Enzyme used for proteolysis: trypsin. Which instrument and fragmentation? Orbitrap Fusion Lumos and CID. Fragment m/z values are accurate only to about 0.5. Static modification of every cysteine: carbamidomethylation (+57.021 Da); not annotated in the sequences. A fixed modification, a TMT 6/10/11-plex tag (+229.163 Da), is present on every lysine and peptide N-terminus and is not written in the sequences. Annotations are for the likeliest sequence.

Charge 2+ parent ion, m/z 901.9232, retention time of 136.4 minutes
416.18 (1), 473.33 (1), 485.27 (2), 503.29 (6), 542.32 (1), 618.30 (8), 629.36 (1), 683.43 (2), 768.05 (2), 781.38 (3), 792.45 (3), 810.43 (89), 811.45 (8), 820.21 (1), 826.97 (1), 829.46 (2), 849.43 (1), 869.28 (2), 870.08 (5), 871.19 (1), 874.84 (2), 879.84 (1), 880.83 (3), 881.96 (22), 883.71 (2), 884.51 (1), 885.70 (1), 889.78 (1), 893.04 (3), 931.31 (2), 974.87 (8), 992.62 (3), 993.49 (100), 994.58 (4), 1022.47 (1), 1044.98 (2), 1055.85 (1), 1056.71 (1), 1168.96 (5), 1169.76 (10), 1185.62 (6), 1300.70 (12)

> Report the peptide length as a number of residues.
14 residues in total.

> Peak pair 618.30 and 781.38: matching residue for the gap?
It works out to 163.08, which fits tyrosine (Y) (residue mass 163.06).

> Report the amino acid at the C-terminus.
Y, that is, tyrosine.

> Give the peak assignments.
618.30 b(4) | 768.05 b(12)(2+) | 781.38 b(5) | 792.45 y(7)-18 | 810.43 y(7) | 811.45 y(7) iso1 | 893.04 precursor-18(2+) | 993.49 b(7) | 994.58 b(7) iso1 | 1169.76 b(9)-18 | 1185.62 y(10) | 1300.70 b(10) or y(11)

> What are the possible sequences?
GSEDYPDPPLPHSY 99%

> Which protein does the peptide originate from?
Sorbin and SH3 domain-containing protein 2 (Sorbs2, O35413), residues 1099 to 1112.

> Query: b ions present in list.
b4, b5, b7 and b12.

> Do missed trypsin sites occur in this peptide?
The peptide contains none.